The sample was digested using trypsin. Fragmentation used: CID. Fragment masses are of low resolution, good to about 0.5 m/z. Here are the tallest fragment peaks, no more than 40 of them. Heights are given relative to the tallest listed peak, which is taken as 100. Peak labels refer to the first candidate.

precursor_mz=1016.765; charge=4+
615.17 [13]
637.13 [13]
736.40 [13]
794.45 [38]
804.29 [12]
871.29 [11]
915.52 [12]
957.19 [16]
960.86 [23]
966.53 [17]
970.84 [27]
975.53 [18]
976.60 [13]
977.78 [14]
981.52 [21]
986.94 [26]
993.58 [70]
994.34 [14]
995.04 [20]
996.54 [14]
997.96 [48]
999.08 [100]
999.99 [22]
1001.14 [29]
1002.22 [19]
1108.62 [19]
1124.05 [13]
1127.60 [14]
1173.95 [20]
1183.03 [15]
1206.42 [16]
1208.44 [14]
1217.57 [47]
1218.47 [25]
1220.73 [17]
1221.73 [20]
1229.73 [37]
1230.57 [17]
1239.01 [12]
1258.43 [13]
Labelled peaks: nothing assigned
Peptide candidates: no reliable match
Precursor neutral mass: 4063.031 Da